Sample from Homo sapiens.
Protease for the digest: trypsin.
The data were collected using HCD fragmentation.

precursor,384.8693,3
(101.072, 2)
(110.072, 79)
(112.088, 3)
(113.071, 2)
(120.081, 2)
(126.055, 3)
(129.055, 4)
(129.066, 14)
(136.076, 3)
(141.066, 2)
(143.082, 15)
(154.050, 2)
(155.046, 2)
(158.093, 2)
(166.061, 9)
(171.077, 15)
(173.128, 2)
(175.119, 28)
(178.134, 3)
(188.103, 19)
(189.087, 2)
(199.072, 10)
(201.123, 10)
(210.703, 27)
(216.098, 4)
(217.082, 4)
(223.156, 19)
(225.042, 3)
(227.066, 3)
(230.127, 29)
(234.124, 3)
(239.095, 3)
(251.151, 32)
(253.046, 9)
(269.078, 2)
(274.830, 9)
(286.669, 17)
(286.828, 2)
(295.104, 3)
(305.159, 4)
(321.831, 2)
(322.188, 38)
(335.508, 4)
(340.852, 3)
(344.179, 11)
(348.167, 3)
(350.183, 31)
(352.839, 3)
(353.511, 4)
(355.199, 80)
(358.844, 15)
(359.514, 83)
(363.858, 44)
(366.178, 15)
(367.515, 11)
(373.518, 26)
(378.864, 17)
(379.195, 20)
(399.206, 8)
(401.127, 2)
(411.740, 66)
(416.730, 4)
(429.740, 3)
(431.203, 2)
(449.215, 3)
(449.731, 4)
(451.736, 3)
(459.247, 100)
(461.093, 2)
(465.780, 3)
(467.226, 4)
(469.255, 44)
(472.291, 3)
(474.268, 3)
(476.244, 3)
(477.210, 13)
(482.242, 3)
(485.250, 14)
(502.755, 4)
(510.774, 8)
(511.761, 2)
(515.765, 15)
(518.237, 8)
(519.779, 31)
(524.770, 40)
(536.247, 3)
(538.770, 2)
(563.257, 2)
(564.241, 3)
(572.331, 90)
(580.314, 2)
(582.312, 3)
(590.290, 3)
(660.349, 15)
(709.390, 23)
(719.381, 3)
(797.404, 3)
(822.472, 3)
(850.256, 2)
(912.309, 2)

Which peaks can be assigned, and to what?
y(1) (175.119), y(2) (322.188), y(3) (459.247), y(3)++ (230.127), y(4) (572.331), y(4)++ (286.669), y(5) (709.390), y(5)++ (355.199), y(6) (822.472), y(6)++ (411.740), y(6)+++ (274.830), y(7)++ (469.255), y(8)++ (519.779), b(2) (216.098), y(1)-NH3 (158.093), y(2)-NH3 (305.159), y(8)-H2O++ (510.774), b(2)-NH3 (199.072), b(5)-H2O (563.257), b(5)-NH3 (564.241), a(2) (188.103), precursor-H2O+++ (378.864), precursor-NH3+++ (379.195), int TD-CO (189.087), int TD (217.082), int LH-CO (223.156), int LH (251.151), int DLH (366.178), int TDLH (467.226), immonium H (110.072), immonium R-NH3 (112.088), immonium F (120.081)

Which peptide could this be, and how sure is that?
1. NTDLHIHFR [very high]